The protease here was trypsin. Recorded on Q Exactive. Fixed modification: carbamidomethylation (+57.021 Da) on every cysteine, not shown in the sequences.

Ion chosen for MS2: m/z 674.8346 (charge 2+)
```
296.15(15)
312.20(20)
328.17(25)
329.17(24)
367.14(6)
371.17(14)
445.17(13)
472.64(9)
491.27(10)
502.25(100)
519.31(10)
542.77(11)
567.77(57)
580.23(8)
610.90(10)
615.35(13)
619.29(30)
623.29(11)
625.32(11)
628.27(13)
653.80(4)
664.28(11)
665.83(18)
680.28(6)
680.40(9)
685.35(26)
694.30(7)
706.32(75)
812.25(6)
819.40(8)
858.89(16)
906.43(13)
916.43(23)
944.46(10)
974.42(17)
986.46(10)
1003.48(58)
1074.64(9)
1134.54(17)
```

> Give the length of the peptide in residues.
12 residues.

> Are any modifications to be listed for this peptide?
No reportable modification.

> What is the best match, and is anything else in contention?
LTMPSLSPTMDR (very high)

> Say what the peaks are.
619.29 y5+ | 706.32 y6+ | 819.40 y7+ | 906.43 y8+ | 1003.48 y9+ | 502.25 y9++ | 1134.54 y10+ | 567.77 y10++ | 986.46 y9-NH3+ | 328.17 b3-H2O+ | 665.83 prec-H2O++ | 445.17 internal PTMD

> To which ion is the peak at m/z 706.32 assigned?
The peak at m/z 706.32 comes from y6+, that is, the last 6 residues (SPTMDR), charge 1+.